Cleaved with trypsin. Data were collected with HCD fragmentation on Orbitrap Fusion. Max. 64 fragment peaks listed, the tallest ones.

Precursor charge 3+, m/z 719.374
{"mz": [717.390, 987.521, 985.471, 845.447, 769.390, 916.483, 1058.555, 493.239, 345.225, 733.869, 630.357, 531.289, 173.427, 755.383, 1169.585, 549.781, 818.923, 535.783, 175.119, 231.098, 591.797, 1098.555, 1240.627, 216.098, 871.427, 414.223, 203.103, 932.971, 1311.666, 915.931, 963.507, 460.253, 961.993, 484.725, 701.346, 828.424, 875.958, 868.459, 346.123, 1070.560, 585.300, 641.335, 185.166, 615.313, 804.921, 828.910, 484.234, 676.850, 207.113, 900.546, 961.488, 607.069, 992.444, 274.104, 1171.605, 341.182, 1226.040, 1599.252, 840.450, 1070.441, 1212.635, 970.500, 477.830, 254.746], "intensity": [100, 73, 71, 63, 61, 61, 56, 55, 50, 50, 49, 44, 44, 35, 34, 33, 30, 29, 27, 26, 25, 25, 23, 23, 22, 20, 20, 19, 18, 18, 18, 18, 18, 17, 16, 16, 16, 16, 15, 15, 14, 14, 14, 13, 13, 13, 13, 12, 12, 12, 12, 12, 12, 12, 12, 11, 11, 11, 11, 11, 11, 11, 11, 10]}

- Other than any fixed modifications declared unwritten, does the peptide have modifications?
  No, nothing to report.

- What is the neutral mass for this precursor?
  2155.100 Da, which is the difference m/z − 1.00728 multiplied by 3.

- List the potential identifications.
  * TEDIRQQNIAAAQSVADAVR 99%

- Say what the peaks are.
  175.119 (y1), 345.225 (y3), 460.253 (y4), 531.289 (y5), 630.357 (y6), 717.390 (y7), 845.447 (y8), 916.483 (y9), 987.521 (y10), 1058.555 (y11), 963.507 (y18++), 231.098 (b2), 346.123 (b3), 615.313 (b5), 871.427 (b7), 985.471 (b8), 493.239 (b8++), 1098.555 (b9), 549.781 (b9++), 1169.585 (b10), 585.300 (b10++), 1240.627 (b11), 1311.666 (b12), 828.424 (y8-NH3), 414.223 (y8-H2O++), 970.500 (y10-NH3), 840.450 (y16-H2O++), 484.234 (b8-H2O++), 484.725 (b8-NH3++), 203.103 (a2), 1070.560 (a9), 1212.635 (a11), 216.098 (int. QS)

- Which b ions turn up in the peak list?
  b2, b3, b5, b7, b8, b9, b10, b11 and b12.

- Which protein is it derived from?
  T-complex protein 1 subunit delta (BVRB_5g126360, A0A0J8BBX9, Beta vulgaris), residues 24 to 43.

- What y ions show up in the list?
  y1, y3, y4, y5, y6, y7, y8, y9, y10, y11 and y18.